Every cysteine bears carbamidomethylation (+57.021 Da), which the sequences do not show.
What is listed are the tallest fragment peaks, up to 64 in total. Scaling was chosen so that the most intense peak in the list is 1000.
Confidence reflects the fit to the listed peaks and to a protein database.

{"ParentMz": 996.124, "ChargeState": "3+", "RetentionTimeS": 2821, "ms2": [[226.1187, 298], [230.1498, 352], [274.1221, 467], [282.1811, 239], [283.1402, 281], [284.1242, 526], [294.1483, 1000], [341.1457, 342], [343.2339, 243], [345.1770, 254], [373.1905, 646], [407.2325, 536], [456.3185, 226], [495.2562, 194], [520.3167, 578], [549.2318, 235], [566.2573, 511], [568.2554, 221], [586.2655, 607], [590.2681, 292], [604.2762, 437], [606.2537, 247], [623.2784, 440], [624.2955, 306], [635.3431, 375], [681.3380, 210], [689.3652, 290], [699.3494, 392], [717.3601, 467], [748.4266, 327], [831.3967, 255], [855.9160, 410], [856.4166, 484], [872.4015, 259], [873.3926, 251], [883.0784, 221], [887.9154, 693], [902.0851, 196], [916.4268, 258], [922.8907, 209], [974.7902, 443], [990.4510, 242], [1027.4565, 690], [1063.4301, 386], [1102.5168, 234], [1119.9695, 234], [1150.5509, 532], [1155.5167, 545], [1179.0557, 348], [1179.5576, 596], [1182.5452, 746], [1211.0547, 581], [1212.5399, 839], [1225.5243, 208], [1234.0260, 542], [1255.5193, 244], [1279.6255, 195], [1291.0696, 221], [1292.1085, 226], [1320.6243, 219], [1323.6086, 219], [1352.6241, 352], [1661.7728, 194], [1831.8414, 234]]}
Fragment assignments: y2+ +M[+15.9949]K (294.15), y3+ +I (407.23), y4+ +I (520.32), y5+ +D (635.34), y6+ +L (748.43), y10+ (1279.63), y14+ (1661.77), y14++ (831.40), y15++ +P[+15.9949] (887.92), y16+ +G (1831.84), y16++ (916.43), y21++ (1182.55), y22++ +G (1211.05), y24++ +PQ (1323.61), b3+ +GPE (284.12), b4+ +G (341.15), b6+ +PQ (566.26), b7+ +G (623.28), b11+ (1027.46), b12+ +Q (1155.52), b13+ +G (1212.54), b21++ (1063.43), b22++ +I (1119.97), b24++ +LD (1234.03), y2-CH4SO+ (230.15), y3-CH4SO+ (343.23), y4-CH4SO+ (456.32), y15-CH4SO++ (855.92), y21-CH4SO++ (1150.55), y22-CH4SO++ (1179.06), b6-NH3+ (549.23), b7-NH3+ (606.25), b24-NH3++ (1225.52), precursor-CH4SO+++ (974.79), precursor-NH3+++ (990.45), int PQ (226.12), int GPQ (283.14), int PP[+15.9949]GHQG (590.27), y15-CH4SO++ M+1 (856.42), y22-CH4SO++ M+1 (1179.56)
Possible identities:
* GPEGPQGPP[+15.9949]GHQGP[+15.9949]P[+15.9949]GPDECEILDIIM[+15.9949]K	60%
* other	40%
Neutral mass: 2985.350 Da

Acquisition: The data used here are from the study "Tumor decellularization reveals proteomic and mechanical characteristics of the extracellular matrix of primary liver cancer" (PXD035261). The sample comes from Homo sapiens. Digestion of the proteins employed trypsin. For these measurements the instrument was Orbitrap Fusion Lumos and fragmentation was done by HCD.